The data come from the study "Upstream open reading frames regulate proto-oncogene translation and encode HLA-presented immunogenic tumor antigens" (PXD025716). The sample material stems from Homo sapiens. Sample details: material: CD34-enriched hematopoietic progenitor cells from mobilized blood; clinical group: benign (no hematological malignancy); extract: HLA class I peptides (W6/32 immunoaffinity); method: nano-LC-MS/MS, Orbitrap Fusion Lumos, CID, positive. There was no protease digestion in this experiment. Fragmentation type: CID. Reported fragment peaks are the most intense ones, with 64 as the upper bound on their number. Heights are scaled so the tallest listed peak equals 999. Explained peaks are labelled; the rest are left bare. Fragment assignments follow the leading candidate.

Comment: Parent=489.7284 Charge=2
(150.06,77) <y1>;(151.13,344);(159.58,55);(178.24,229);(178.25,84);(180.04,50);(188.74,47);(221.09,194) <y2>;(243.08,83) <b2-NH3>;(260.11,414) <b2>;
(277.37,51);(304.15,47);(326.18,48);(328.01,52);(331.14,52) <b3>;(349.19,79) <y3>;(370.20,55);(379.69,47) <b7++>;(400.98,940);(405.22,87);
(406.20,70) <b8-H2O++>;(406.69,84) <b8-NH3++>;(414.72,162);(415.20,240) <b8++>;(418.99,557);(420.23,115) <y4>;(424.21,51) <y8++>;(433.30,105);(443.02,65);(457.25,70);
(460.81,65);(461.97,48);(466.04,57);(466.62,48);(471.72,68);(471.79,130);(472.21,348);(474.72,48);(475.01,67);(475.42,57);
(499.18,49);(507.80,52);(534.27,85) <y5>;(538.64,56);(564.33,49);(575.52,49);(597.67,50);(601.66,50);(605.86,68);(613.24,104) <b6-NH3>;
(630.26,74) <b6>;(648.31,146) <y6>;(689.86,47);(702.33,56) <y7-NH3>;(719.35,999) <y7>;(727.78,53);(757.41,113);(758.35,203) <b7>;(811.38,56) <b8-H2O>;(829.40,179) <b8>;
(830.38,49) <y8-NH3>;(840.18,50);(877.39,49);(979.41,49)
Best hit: MQANNAKAM
Conf.: almost certain, 99%
Chemical formula: C38H67N13O13S2
Theoretical neutral mass: 977.4423 Da
Error: -0.0 ppm
Bonds covered: 8 of 8
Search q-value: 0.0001
Taxon: Homo sapiens
Precursor neutral mass: 977.442 Da
Residues whose order the peaks leave open: none